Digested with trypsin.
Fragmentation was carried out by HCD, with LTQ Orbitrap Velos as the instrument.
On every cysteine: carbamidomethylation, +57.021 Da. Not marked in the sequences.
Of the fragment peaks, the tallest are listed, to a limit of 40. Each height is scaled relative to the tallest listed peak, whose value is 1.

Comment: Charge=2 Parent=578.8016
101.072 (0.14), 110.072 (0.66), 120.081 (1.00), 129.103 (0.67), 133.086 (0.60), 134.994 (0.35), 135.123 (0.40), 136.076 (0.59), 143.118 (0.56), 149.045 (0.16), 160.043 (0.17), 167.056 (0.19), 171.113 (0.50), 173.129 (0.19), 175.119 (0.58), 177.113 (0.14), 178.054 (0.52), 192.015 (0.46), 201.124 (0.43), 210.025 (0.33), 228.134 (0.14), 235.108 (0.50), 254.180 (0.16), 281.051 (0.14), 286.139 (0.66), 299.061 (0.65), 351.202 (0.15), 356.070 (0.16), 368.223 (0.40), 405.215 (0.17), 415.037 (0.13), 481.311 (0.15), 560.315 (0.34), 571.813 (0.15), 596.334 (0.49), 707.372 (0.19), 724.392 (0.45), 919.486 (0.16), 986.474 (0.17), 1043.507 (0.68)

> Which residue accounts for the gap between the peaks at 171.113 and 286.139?
gap=115.026; residue=aspartate (D); residue mass=115.027

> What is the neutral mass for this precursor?
From (m/z − 1.00728) × 2 we get 1155.589 Da.

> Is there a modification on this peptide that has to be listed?
Yes. Present: a heavy SILAC label on K10.

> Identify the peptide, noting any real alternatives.
* LGDFQDLNTK(+6) (very strong)

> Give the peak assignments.
immonium F	120.081
y9	1043.507
b3	286.139
a2	143.118
b2	171.113
y5	596.334
y6	724.392
y3	368.223
y1-H2O	135.123
y6-NH3	707.372
y2	254.180
y4	481.311
immonium Q	101.072

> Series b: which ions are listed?
b2 and b3.

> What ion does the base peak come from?
m/z 120.081 = immonium F; the immonium ion of phenylalanine.

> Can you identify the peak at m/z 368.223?
The ion y3 accounts for m/z 368.223: the last 3 residues (NTK), charge 1+.

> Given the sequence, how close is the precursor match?
The error is +1.7 ppm, given a calculated m/z of 578.8006.